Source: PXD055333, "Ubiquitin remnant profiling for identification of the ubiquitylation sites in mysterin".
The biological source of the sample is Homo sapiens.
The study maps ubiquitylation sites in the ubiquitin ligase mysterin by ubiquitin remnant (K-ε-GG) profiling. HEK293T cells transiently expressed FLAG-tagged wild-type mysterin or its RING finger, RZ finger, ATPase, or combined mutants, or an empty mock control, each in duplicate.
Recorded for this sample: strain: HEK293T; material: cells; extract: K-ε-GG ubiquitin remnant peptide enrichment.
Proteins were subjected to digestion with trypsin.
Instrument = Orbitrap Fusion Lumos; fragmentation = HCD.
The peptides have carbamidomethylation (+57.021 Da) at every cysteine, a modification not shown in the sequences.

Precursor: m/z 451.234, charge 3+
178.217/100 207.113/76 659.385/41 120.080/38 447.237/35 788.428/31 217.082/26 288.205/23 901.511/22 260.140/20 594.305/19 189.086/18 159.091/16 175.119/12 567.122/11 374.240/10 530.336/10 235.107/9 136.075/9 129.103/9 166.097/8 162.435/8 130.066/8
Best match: SFSELEEK(+114.04)IR (99%)
Formula: C58H94N16O21
Theoretical neutral mass: 1350.6779 Da
Bonds covered: 7 of 9
Measured neutral mass: 1350.680 Da
Order not shown by the fragments: S1-F2, S3-E4
Fragment ions:
178.217/100[unknown] 207.113/76[a(2)] 659.385/41[y(4)] 120.080/38[Imm-F] 447.237/35[unknown] 788.428/31[y(5)] 217.082/26[internal SE] 288.205/23[y(2)] 901.511/22[y(6)] 260.140/20[unknown] 594.305/19[unknown] 189.086/18[internal SE-CO] 159.091/16[unknown] 175.119/12[y(1)] 567.122/11[unknown] 374.240/10[unknown] 530.336/10[y(3)] 235.107/9[b(2)] 136.075/9[unknown] 129.103/9[unknown] 166.097/8[unknown] 162.435/8[unknown] 130.066/8[unknown]